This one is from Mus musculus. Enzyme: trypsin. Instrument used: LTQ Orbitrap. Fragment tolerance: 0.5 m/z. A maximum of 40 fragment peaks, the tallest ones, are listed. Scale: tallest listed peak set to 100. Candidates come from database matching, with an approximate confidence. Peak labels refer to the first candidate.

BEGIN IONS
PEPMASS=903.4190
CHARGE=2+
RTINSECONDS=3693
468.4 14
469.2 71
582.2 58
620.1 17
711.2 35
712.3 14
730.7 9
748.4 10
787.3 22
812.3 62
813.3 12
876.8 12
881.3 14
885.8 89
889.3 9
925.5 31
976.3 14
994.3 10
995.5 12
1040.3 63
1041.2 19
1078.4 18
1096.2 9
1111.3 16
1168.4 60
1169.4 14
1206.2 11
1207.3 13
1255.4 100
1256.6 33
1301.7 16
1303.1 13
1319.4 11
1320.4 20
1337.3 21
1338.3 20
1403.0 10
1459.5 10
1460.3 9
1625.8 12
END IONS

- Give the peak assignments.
  469.2 y3
582.2 y4
711.2 y5
812.3 y6
925.5 y7
1040.3 y8
1111.3 y9
1168.4 y10
1255.4 y11
1459.5 y13
730.7 y13++
787.3 y14++
881.3 b9
994.3 b10
1337.3 b13
1625.8 b15
620.1 b6-H2O
748.4 b8-H2O
976.3 b10-H2O
1078.4 b11-NH3
1207.3 b12-NH3
1319.4 b13-H2O
1320.4 b13-NH3
712.3 y5 isotope
813.3 y6 isotope
1041.2 y8 isotope
1169.4 y10 isotope
1256.6 y11 isotope
1338.3 b13 isotope

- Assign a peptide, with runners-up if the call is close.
  MTNGFSGADLTEIC(cam)QR(+6)
Reliability: 0.99
Could also be: none found

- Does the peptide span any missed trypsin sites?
  No missed sites.

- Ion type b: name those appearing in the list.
  b9, b10, b13 and b15.

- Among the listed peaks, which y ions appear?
  y3, y4, y5, y6, y7, y8, y9, y10, y11, y13 and y14.